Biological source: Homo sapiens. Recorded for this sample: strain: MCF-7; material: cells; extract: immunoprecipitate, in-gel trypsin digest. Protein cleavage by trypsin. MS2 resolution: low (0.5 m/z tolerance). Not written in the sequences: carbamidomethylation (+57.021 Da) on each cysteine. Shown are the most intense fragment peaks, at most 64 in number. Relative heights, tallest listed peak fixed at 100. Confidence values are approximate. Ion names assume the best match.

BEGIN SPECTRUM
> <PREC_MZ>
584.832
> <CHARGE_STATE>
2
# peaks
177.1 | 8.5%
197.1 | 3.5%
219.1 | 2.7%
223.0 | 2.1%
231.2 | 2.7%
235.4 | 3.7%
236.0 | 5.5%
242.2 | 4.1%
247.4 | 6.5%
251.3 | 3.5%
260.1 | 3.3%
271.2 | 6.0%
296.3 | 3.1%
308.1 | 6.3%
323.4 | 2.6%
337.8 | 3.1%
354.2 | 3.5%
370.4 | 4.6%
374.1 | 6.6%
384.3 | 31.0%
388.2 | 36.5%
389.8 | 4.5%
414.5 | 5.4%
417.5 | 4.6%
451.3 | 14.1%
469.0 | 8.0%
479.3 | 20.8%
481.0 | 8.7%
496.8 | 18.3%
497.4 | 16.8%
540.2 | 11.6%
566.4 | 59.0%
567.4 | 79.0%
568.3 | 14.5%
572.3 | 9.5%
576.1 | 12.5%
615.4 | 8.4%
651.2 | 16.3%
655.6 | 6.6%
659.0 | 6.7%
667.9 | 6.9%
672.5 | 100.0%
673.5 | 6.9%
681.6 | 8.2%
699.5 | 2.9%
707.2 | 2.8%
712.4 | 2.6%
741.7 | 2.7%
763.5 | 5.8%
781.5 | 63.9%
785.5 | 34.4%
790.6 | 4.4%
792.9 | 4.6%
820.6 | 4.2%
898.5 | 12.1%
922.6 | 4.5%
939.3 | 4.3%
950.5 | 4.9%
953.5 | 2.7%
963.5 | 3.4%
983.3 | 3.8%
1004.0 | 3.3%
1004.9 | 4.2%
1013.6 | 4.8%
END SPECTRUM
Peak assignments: [(251.3, "y5^2"), (271.2, "b2"), (384.3, "b3"), (388.2, "y4"), (479.3, "b4-18"), (497.4, "b4"), (576.1, "parent-18^2"), (615.4, "y6"), (672.5, "y7"), (673.5, "y7 M+1"), (763.5, "b7-18"), (781.5, "b7"), (785.5, "y8"), (898.5, "y9"), (1013.6, "y10")]
Matches:
1. [Acetyl]-LDLLGNLPGSK: highly likely, 85%
Modified residues: acetylation on the N-terminus; Formula: C52H89N13O17; Calculated monoisotopic mass: 1167.6499 Da; Protein match: Proliferation marker protein Ki-67 (MKI67, P46013); Species: Homo sapiens; Precursor neutral mass: 1167.649 Da; Order not shown by the fragments: P8-K11